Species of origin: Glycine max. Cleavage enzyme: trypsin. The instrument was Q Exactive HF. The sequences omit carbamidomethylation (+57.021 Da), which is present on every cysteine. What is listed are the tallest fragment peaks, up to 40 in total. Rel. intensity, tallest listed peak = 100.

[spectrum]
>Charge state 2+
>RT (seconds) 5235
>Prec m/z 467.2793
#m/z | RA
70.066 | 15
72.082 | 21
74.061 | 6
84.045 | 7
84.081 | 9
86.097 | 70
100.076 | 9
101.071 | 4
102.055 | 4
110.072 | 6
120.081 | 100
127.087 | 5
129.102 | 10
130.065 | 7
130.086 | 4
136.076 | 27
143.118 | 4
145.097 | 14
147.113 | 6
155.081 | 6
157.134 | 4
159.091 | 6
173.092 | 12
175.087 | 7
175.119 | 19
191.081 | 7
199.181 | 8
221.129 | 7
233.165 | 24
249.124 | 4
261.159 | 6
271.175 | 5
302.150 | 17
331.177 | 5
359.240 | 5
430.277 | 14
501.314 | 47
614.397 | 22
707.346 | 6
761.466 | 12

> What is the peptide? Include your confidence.
ATFLAAAIR
Assignment confidence: 99%
Close rivals: -

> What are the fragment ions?
120.081  immonium F
86.097  immonium L/I
501.314  y(5)
233.165  int(FL-CO)
614.397  y(6)
175.119  y(1)
302.150  b(3)-H2O
430.277  y(4)
145.097  a(2)
761.466  y(7)
173.092  b(2)
221.129  int(TF-CO)
261.159  int(FL)
155.081  b(2)-H2O
74.061  immonium T
359.240  y(3)
271.175  y(2)-NH3
249.124  int(TF)

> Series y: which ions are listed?
y1, y3, y4, y5, y6 and y7.

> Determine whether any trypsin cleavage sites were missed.
None present.

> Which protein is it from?
Thylakoid lumenal 29 kDa protein, chloroplastic (C6TBZ8), residues 191 to 199; the same sequence is also encoded elsewhere (other genes: 2).